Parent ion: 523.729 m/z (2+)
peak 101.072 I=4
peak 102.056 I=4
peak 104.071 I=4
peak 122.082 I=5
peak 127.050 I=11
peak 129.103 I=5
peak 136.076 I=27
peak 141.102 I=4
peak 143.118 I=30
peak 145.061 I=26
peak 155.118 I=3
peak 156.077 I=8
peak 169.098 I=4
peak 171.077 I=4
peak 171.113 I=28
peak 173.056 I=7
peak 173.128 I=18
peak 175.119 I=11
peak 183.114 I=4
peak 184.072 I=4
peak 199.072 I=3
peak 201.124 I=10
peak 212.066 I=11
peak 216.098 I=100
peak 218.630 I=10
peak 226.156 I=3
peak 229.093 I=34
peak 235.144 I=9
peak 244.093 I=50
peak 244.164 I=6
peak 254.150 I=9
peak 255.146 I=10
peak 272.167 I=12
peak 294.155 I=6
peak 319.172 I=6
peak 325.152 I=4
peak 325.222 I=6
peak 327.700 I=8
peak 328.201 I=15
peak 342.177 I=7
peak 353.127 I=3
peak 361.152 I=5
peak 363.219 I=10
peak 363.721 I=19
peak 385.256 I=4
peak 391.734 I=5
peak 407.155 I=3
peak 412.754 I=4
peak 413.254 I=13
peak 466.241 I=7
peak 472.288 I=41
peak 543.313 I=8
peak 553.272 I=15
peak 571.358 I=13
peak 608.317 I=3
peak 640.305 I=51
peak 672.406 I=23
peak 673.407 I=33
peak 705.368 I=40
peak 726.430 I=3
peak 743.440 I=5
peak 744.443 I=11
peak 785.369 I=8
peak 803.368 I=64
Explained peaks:
m/z 175.119: y1 +R
m/z 319.172: y3 +GS
m/z 466.241: y4 +F
m/z 553.272: y5 +S
m/z 640.305: y6 +S
m/z 803.368: y7 +Y
m/z 173.056: b1 +(+57.02)-D
m/z 244.093: b2 +A
m/z 407.155: b3 +Y
m/z 145.061: a1
m/z 216.098: a2
m/z 136.076: Imm-Y
What it could be:
1. (+57.02)-DAYSSFGSR	60%
2. D(+57.02)AYSSFGSR	25%
The fragments leave the site open.
Measured neutral mass: 1045.443 Da

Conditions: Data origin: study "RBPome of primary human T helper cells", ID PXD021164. The sample material stems from Homo sapiens. Recorded for this sample: material: induced regulatory CD4+ T cells; treatment: UV crosslinking; extract: oligo-dT RNA interactome capture eluate, RNase treated. Proteolytic enzyme: trypsin. Run on Q Exactive HF, fragmented with HCD.